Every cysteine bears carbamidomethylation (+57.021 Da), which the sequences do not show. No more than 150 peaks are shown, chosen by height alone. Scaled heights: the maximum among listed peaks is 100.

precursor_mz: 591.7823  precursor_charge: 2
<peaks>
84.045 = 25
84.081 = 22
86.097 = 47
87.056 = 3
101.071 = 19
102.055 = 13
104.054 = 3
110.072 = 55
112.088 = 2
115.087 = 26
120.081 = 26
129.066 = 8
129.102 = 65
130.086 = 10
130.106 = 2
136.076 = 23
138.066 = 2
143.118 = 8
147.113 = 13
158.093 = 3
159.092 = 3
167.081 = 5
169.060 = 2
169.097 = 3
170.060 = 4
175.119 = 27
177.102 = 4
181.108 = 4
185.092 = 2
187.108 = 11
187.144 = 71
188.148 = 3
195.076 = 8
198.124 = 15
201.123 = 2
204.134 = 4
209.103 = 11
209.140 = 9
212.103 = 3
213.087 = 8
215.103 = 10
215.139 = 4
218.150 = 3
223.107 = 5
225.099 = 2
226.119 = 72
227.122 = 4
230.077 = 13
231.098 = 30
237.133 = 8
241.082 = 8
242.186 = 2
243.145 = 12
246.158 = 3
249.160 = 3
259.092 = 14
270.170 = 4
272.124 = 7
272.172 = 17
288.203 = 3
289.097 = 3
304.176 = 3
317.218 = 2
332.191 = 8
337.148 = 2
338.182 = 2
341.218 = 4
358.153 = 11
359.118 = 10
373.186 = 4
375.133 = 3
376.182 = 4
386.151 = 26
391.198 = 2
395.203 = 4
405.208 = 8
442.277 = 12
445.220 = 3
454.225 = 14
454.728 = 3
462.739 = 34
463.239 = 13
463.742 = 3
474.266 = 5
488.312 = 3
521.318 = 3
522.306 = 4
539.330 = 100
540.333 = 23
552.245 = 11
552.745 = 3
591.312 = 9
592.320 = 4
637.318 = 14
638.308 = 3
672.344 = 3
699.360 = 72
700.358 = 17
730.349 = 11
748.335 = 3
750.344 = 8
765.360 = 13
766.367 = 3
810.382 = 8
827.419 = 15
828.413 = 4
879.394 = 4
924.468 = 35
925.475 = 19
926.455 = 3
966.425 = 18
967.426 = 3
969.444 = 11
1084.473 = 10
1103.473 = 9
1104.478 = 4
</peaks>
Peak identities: 84.045: immonium E-18, 86.097: immonium L/I, 101.071: immonium Q, 102.055: a1, 112.088: immonium R-17, 158.093: y1-17, 175.119: y1, 231.098: a2, 241.082: b2-18, 259.092: b2, 270.170: y5^2, 288.203: y2, 386.151: internal PQC, 442.277: y4, 454.225: y8-17^2, 454.728: y8-17^2 iso1, 462.739: y8^2, 463.239: y8^2 iso1, 463.742: y8^2 iso2, 522.306: y5-17, 539.330: y5, 540.333: y5 iso1, 699.360: y6, 700.358: y6 iso1, 827.419: y7, 924.468: y8, 925.475: y8 iso1
Proposed peptide: EEPQCPPGLR - 0.99
Elemental formula: C49H79N15O17S; Mass error: +0.1 ppm; Share of listed intensity explained: 41%; Backbone bonds with an ion: 7 of 9; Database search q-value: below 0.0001; Observed mass: 1181.550 Da; Stretches of unproven order: P7-G8

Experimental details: The sample derives from Glycine max. The peptides result from digestion with trypsin. What were the spectra measured on? Q Exactive HF.